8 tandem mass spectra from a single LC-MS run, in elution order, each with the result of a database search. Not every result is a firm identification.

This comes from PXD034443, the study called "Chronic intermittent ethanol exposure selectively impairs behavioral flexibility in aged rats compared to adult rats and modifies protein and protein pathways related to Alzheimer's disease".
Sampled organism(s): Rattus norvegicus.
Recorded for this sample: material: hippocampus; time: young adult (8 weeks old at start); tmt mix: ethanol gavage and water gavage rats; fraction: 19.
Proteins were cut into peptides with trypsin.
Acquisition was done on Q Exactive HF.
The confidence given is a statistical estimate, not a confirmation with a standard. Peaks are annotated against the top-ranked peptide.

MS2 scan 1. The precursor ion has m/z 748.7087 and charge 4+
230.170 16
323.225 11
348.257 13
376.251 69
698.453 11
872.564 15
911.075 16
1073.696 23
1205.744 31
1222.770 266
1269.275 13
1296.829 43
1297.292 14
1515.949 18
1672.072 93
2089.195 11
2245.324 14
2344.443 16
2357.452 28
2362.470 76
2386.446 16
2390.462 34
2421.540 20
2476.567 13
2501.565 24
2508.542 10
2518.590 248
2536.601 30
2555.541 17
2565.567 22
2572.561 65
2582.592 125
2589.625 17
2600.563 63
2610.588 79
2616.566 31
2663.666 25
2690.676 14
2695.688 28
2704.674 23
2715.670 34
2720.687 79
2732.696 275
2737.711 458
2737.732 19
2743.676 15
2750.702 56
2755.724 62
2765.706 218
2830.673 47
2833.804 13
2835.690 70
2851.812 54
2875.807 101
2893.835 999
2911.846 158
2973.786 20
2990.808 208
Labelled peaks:
872.564: y5
1222.770: y8
2616.566: y15
376.251: b1
1073.696: b5
1205.744: y8-NH3
911.075: y11-H3PO4²⁺
2421.540: y14-H3PO4
2518.590: y15-H3PO4
1672.072: b8-H3PO4
348.257: a1
Possible sequences:
1) (tmtpro)-APPAK(tmtpro)PK(tmtpro)S(ph)PPRPAK(tmtpro)PR [0.90]
Modified residues: a TMTpro tag on the N-terminus, a TMTpro tag on K5, a TMTpro tag on K7, phosphorylation on S8 and a TMTpro tag on K14; Calculated monoisotopic mass: 2990.8053 Da; Protein's organism: Rattus norvegicus

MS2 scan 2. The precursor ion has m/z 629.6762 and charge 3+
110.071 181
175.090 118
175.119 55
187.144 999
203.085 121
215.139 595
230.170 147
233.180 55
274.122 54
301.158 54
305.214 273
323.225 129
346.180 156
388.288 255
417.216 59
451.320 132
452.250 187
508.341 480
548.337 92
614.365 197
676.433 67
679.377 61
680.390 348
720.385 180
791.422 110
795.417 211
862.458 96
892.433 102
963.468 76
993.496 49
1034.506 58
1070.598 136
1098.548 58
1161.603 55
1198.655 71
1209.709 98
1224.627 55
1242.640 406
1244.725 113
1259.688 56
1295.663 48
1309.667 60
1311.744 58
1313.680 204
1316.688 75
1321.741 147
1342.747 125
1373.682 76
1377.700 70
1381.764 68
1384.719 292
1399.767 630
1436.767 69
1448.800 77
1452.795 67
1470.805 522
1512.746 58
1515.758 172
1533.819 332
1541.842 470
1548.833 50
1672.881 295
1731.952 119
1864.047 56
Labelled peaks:
451.320: y1
508.341: y2
680.390: y4
795.417: y5
614.365: y6²⁺
1342.747: y7
1399.767: y8
1470.805: y9
1541.842: y10
1672.881: y11
215.139: b2
346.180: b3
417.216: b4
1209.709: y6-H2O
1381.764: y8-H2O
1452.795: y9-H2O
187.144: a2
175.090: MA-CO internal
203.085: MA internal
274.122: MAA internal
548.337: DK(tmtpro) internal
720.385: GDK(tmtpro)D internal
305.214: whole tag
Possible sequences:
1) TLMAAGDK(tmtpro)DGDGK(tmtpro) [0.99]
Modified residues: a TMTpro tag on K8 and a TMTpro tag on K13; Calculated monoisotopic mass: 1886.0065 Da; Protein's organism: Rattus norvegicus

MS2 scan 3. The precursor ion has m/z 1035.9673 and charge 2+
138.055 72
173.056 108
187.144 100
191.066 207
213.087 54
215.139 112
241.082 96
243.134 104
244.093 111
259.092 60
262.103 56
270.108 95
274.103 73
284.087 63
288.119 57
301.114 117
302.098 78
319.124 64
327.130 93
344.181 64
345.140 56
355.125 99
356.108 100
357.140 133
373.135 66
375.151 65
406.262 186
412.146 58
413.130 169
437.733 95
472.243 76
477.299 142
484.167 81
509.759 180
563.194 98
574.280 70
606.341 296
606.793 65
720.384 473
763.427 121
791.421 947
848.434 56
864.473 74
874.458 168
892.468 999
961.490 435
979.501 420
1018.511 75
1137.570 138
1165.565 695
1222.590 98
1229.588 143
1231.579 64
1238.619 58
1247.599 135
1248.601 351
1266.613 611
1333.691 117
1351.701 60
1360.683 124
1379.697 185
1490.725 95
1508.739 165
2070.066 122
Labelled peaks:
191.066: y2
262.103: y3
319.124: y4
563.194: y6
406.262: b1
477.299: b2
606.341: b3
720.384: b4
791.421: b5
892.468: b6
979.501: b7
1165.565: b9
1266.613: b10
1379.697: b11
1508.739: b12
173.056: y2-H2O
244.093: y3-H2O
301.114: y4-H2O
874.458: b6-H2O
961.490: b7-H2O
1018.511: b8-H2O
1248.601: b10-H2O
1490.725: b12-H2O
763.427: a5
864.473: a6
1137.570: a9
1238.619: a10
1351.701: a11
187.144: TL-CO internal
215.139: TL internal
241.082: EE-H2O internal
243.134: LE internal
259.092: EE internal
270.108: GET-H2O internal
274.103: SGE internal
284.087: EN(deam)G-H2O internal
288.119: GET internal
302.098: EN(deam)G internal
344.181: ETL internal
373.135: EN(deam)GA internal
375.151: TSGE internal
Possible sequences:
1) (tmtpro)-TAENATSGETLEEN(deam)GAGD [0.98]
Modified residues: a TMTpro tag on the N-terminus and deamidation on N14; Calculated monoisotopic mass: 2069.9198 Da; Protein's organism: Rattus norvegicus

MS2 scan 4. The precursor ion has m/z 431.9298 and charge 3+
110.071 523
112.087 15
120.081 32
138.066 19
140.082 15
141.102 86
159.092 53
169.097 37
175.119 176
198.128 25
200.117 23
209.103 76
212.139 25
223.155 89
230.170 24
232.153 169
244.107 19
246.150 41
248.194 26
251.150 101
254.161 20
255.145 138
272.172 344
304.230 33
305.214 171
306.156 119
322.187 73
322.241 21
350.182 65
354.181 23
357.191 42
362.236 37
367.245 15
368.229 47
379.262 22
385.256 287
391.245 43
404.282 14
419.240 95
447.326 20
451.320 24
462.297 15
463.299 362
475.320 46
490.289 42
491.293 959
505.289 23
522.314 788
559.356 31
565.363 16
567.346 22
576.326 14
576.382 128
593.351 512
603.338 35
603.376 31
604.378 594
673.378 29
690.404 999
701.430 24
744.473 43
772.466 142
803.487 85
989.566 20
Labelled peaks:
175.119: y1
272.172: y2
385.256: y3
522.314: y4
593.351: y5
690.404: y6
803.487: y7
491.293: b1
604.378: b2
701.430: b3
772.466: b4
254.161: y2-H2O
255.145: y2-NH3
367.245: y3-H2O
368.229: y3-NH3
505.289: y4-NH3
576.326: y5-NH3
673.378: y6-NH3
463.299: a1
576.382: a2
744.473: a4
141.102: PA-CO internal
169.097: PA internal
209.103: AH internal
223.155: HL-CO internal
251.150: HL internal
306.156: PAH internal
322.187: AHL internal
419.240: LPAH internal
110.071: immonium H
112.087: immonium R-NH3
159.092: immonium W
305.214: whole tag
Possible sequences:
1) (tmtpro)-WLPAHLPR [0.99]
Modified residues: a TMTpro tag on the N-terminus; Calculated monoisotopic mass: 1292.7678 Da; Protein's organism: Rattus norvegicus; Cleavage: one end was not made by the enzyme

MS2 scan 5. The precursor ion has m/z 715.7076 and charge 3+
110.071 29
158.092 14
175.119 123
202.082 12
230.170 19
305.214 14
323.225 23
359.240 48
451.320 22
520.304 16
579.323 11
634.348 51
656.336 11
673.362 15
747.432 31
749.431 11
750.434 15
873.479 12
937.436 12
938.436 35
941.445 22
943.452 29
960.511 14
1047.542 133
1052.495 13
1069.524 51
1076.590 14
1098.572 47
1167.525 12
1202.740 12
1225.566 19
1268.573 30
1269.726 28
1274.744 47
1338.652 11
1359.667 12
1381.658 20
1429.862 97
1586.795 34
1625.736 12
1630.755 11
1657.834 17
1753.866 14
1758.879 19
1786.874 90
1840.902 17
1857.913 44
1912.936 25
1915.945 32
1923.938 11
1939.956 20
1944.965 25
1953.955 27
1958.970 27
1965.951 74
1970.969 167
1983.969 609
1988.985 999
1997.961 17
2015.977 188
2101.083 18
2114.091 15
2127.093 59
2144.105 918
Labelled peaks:
175.119: y1
359.240: y3
673.362: y6
873.479: y8
960.511: y9
1047.542: y10
1753.866: y16
520.304: b2
634.348: b3
747.432: b4
1098.572: b7
1359.667: b10
1586.795: b12
1657.834: b13
1786.874: b14
1857.913: b15
158.092: y1-NH3
656.336: y6-NH3
1167.525: y11-NH3
1268.573: y12-NH3
1381.658: y13-NH3
1953.955: b16-NH3
1758.879: a14
305.214: whole tag
Possible sequences:
1) (tmtpro)-SQNIITDSSSLNAEAIR with a sodium ion in place of a proton (+21.982 Da); the site is not settled [0.90]
Protein's organism: Rattus norvegicus

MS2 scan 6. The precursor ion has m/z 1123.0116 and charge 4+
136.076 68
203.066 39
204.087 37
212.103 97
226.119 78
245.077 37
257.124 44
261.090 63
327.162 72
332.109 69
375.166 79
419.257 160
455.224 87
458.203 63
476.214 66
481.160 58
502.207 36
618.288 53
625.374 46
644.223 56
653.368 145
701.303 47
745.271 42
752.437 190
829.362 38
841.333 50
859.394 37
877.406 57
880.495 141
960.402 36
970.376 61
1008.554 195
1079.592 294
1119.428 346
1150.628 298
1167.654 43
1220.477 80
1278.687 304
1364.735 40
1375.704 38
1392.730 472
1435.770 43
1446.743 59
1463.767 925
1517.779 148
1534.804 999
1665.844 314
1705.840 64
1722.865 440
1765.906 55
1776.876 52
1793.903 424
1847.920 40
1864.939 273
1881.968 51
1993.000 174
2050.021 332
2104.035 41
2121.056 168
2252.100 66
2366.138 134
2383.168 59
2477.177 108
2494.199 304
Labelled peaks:
481.160: y4
644.223: y5
745.271: y6
1119.428: y9
1220.477: y10
419.257: b1
653.368: b3
752.437: b4
880.495: b5
1008.554: b6
1079.592: b7
1150.628: b8
1278.687: b9
1392.730: b10
1463.767: b11
1534.804: b12
1665.844: b13
1722.865: b14
1793.903: b15
1864.939: b16
1993.000: b17
2050.021: b18
2121.056: b19
2252.100: b20
2366.138: b21
2494.199: b22
261.090: y2-H2O
1375.704: b10-NH3
1446.743: b11-NH3
1517.779: b12-NH3
1705.840: b14-NH3
1776.876: b15-NH3
1847.920: b16-NH3
2104.035: b19-NH3
2477.177: b22-NH3
625.374: a3
1364.735: a10
1435.770: a11
1765.906: a15
203.066: SN(deam) internal
212.103: PN internal
226.119: QP internal
245.077: N(deam)E internal
257.124: QQ internal
332.109: SN(deam)E internal
375.166: PNY internal
455.224: QPQT internal
476.214: TPNY internal
618.288: PQTQY internal
136.076: immonium Y
Possible sequences:
1) (tmtpro)-NPHVQQAAQNAAMGAAQGAMNQPQTQYSATPNYTYSN(deam)EM [0.95]
Modified residues: a TMTpro tag on the N-terminus and deamidation on N37; Calculated monoisotopic mass: 4488.0130 Da; Protein's organism: Rattus norvegicus

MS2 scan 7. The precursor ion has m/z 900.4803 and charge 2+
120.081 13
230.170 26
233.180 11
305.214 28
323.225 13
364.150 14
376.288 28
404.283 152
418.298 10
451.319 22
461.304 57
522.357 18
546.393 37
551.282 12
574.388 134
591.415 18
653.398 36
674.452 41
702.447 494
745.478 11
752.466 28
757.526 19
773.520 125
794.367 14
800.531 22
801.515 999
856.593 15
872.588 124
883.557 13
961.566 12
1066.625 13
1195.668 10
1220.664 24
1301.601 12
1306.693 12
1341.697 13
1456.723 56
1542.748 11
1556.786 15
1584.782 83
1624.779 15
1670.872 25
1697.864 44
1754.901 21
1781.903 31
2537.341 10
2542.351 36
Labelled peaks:
451.319: y1
522.357: y2
653.398: y3
752.466: y4
1066.625: y7
1195.668: y8
364.150: b3
1306.693: y9-NH3
120.081: immonium F
305.214: whole tag
Possible sequences:
1) SEFLQESNLVMAK(tmtpro) [0.90]
Modified residues: a TMTpro tag on K13; Calculated monoisotopic mass: 1798.9460 Da; Protein's organism: Rattus norvegicus

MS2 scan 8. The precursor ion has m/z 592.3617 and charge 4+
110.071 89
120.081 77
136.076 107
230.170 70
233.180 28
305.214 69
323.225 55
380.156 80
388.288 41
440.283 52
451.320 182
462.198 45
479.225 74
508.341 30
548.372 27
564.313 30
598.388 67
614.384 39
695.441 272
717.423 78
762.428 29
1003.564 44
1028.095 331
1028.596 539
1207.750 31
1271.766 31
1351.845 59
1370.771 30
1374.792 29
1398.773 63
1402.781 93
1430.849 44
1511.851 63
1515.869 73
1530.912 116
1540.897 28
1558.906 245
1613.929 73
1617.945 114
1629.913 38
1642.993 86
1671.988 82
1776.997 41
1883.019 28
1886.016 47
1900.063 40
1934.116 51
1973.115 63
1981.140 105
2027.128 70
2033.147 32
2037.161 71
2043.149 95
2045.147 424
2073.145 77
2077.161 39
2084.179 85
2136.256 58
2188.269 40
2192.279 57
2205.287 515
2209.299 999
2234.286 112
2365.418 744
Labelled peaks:
451.320: y1
598.388: y2
695.441: y3
1629.913: y11
1430.849: b7
1558.906: b8
1671.988: b9
1511.851: y10-NH3
1540.897: b8-H2O
1530.912: a8
120.081: immonium F
305.214: whole tag
Possible sequences:
1) (tmtpro)-K(tmtpro)TQEILSQLPFK(tmtpro) with a sodium ion in place of a proton (+21.982 Da) (unlocalised) [0.40]